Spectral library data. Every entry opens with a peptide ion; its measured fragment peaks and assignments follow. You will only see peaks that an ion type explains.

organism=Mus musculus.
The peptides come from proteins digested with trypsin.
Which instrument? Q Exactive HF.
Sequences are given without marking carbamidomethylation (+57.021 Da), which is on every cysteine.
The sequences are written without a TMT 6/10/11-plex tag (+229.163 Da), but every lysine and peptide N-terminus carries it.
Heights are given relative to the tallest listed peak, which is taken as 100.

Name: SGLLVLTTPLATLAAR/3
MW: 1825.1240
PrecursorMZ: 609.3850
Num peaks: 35
158.093 4 y1-NH3
175.119 16 y1
183.150 17 PL-CO internal
185.129 2 LA internal
197.129 9 LT-H2O internal
211.145 11 PL internal
215.140 3 LT internal
229.131 2 y2-NH3
230.171 17 whole tag
246.156 3 y2
268.166 4 LAT-H2O internal
282.182 6 PLA internal
286.177 4 LAT internal
300.168 4 y3-NH3
317.195 3 y3
357.214 3 ATLA internal
374.224 10 b2
383.229 6 TPLA internal
406.754 2 y8^2+
430.278 4 y4
459.314 14 a3
487.309 56 b3
496.314 2 PLATL internal
531.327 10 y5
572.399 10 a4
600.393 100 b4
602.362 20 y6
671.468 8 a5
699.462 54 b5
715.449 12 y7
795.479 2 y8-NH3
812.496 41 y8
895.585 6 b7-H2O
913.543 4 y9
1014.598 7 y10
Chance of being right: 99%